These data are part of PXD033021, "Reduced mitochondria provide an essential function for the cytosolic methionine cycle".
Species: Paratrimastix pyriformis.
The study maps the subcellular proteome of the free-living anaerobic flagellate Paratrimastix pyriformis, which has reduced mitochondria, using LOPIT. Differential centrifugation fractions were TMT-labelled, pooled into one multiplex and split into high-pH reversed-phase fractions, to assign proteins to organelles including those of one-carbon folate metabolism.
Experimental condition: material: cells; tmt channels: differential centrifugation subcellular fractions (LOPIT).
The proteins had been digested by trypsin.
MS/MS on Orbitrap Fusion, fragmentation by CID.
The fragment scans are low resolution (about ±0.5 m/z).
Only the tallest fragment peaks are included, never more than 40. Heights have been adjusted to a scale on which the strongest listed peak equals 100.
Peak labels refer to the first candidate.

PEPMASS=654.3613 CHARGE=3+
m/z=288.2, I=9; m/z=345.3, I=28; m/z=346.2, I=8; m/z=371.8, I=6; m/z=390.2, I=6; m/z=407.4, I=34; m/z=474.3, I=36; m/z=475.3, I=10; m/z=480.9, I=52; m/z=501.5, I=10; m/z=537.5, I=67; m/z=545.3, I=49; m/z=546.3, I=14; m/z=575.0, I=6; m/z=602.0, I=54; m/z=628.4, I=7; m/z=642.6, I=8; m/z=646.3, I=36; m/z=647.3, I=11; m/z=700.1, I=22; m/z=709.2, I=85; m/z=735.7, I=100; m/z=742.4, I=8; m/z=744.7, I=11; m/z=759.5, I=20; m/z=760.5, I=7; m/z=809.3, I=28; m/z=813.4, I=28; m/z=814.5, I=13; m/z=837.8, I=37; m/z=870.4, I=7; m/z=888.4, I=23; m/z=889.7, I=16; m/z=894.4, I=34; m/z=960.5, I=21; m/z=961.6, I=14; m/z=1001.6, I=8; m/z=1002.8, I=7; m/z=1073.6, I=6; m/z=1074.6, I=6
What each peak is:
m/z 288.2: y2
m/z 345.3: y3
m/z 474.3: y4
m/z 545.3: y5
m/z 646.3: y6
m/z 759.5: y7
m/z 888.4: y8
m/z 1001.6: y9
m/z 501.5: y9^2
m/z 575.0: y10^2
m/z 813.4: b6
m/z 407.4: b6^2
m/z 960.5: b7
m/z 480.9: b7^2
m/z 1073.6: b8
m/z 537.5: b8^2
m/z 602.0: b9^2
m/z 709.2: b11^2
m/z 744.7: b12^2
m/z 809.3: b13^2
m/z 837.8: b14^2
m/z 894.4: b15^2
m/z 870.4: y8-H2O
m/z 700.1: b11-H2O^2
m/z 475.3: y4 isotope
m/z 546.3: y5 isotope
m/z 647.3: y6 isotope
m/z 760.5: y7 isotope
m/z 814.5: b6 isotope
m/z 961.6: b7 isotope
Best match: (+229.16)-VNNANAFIELTAEGLR
Probability: 0.99
Molecular formula: C83[13C]4H142N23[15N]O27; Precursor mass error: +2.0 ppm; Backbone bonds with an ion: 10 of 15; Taxon: Paratrimastix pyriformis; Measured neutral mass: 1960.062 Da; Order not fixed by the main ion series: V1-A6